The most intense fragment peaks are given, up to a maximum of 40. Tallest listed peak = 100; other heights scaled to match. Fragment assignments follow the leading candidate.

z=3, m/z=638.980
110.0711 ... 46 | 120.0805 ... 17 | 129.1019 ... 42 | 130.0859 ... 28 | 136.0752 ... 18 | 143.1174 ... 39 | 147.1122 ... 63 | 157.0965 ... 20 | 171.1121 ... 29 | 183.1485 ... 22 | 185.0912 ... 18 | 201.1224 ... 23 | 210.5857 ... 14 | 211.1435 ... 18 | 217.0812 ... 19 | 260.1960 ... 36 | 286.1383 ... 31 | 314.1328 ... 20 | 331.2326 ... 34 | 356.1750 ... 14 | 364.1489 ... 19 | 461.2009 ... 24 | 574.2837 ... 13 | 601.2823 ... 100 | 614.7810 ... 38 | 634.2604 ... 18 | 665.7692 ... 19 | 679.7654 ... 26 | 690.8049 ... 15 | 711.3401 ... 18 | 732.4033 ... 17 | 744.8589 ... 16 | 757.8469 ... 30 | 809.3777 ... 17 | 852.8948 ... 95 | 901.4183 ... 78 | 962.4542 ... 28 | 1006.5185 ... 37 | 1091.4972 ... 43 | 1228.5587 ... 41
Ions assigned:
147.11 → y1
260.20 → y2
331.23 → y3
732.40 → y6
962.45 → y8
1091.50 → y9
1228.56 → y10
614.78 → y10(2+)
744.86 → y12(2+)
809.38 → y13(2+)
852.89 → y14(2+)
901.42 → y15(2+)
601.28 → y15(3+)
211.14 → b2
574.28 → b5
129.10 → y1-18
130.09 → y1-17
183.15 → a2
157.10 → internal PS-28
185.09 → internal PS
217.08 → internal SE
314.13 → internal PSE
364.15 → internal SEF
461.20 → internal PSEF
711.34 → internal PSEFLH
110.07 → immonium H
120.08 → immonium F
ID: IPSEFLHEDDQC[+57.0215]IAIK, probability 99%
Modifications: carbamidomethylation on C12 | Calculated monoisotopic mass: 1913.9193 Da | Share of listed intensity explained: 75% | Bond coverage: 12 of 15 | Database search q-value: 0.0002

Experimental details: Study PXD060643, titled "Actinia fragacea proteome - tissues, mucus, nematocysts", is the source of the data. Derived from Actinia fragacea. Conditions of this sample: extract: SDT buffer protein extract, trypsin digest. Digestion of the proteins employed trypsin. MS used: Q Exactive HF.